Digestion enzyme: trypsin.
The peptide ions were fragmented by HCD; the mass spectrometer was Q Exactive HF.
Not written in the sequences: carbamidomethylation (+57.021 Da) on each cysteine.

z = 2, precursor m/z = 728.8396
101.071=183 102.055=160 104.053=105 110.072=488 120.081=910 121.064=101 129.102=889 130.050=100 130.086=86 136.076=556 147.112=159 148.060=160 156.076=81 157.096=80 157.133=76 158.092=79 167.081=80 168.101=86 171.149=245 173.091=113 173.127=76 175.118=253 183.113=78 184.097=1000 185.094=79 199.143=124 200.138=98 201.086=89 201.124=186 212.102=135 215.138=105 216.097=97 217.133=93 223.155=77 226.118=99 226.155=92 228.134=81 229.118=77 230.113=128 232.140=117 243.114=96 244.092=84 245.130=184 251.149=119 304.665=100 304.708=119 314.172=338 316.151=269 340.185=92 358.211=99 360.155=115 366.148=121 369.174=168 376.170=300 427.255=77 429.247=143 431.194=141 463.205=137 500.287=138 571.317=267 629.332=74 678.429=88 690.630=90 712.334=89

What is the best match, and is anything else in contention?
VVDLMAYMASK[Succinyl]E
ID confidence: 0.99

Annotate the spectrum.
y1 = 148.060, y2 = 376.170, y3 = 463.205, b2 = 199.143, b3 = 314.172, b4 = 427.255, b6 = 629.332, y1-18 = 130.050, a2 = 171.149, immonium E = 102.055, immonium M = 104.053, immonium Y = 136.076

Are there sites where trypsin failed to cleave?
It has none.

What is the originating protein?
Glyceraldehyde-3-phosphate dehydrogenase (Gapdh, P16858), residues 322 to 333 (shared; other genes: 3).